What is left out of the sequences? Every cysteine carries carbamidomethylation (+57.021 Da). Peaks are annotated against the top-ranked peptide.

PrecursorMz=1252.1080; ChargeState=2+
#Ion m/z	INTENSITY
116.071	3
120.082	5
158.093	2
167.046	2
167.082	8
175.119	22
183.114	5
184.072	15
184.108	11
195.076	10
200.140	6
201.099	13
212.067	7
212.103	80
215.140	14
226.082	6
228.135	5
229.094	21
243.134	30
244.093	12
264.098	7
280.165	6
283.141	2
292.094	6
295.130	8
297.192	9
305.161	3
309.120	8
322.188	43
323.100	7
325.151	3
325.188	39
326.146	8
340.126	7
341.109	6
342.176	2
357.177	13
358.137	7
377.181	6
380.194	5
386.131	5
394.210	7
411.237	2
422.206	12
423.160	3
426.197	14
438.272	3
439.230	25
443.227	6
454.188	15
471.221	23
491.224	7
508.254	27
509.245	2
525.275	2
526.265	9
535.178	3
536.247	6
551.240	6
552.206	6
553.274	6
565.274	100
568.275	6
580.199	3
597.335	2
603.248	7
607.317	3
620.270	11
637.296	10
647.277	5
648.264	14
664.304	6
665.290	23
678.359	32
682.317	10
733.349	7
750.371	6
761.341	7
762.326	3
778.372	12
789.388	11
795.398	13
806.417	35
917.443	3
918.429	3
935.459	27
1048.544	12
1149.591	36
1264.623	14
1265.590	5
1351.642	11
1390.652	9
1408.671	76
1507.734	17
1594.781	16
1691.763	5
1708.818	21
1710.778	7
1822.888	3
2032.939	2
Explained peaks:
m/z 175.12: y1
m/z 322.19: y2
m/z 508.25: y4
m/z 565.27: y5
m/z 678.36: y6
m/z 806.42: y7
m/z 935.46: y8
m/z 1048.54: y9
m/z 1149.59: y10
m/z 1264.62: y11
m/z 1351.64: y12
m/z 1408.67: y13
m/z 1507.73: y14
m/z 1594.78: y15
m/z 1708.82: y16
m/z 243.13: b2
m/z 357.18: b3
m/z 471.22: b4
m/z 568.28: b5
m/z 682.32: b6
m/z 795.40: b7
m/z 158.09: y1-NH3
m/z 305.16: y2-NH3
m/z 491.22: y4-NH3
m/z 789.39: y7-NH3
m/z 917.44: y8-H2O
m/z 918.43: y8-NH3
m/z 1390.65: y13-H2O
m/z 664.30: b6-H2O
m/z 665.29: b6-NH3
m/z 778.37: b7-NH3
m/z 215.14: a2
m/z 443.23: a4
m/z 184.11: int(NP-CO)
m/z 200.14: int(NI-CO)
m/z 201.10: int(NN-CO)
m/z 212.10: int(NP)
m/z 226.08: int(EN-H2O)
m/z 228.14: int(NI)
m/z 229.09: int(NN)
m/z 244.09: int(EN)
m/z 325.19: int(PNI)
m/z 326.15: int(NNP)
m/z 340.13: int(ENN-H2O)
m/z 342.18: int(NIN)
m/z 358.14: int(ENN)
m/z 439.23: int(NPNI)
m/z 526.27: int(PNINS)
m/z 120.08: Imm-F
Ranked matches:
1) IENNPNINSVGSDTLEQIGGEFR (0.99)
Monoisotopic mass: 2502.1987 Da; Mass error: +1.1 ppm; Matched intensity: 75%; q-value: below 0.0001; Organism: Neurospora crassa; Observed mass: 2502.201 Da; Stretches of unproven order: I1-E2, G20-E21

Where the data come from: The sample was taken from Neurospora crassa. Recorded for this sample: strain: FGSC 2489; genotype: wild type; medium: Vogel's salts, pre-grown on 2% sucrose; treatment: D-galacturonic acid + L-rhamnose; dose: 1 mM each; time: 2 minute. The peptides result from digestion with trypsin. The measurements were made on Q Exactive.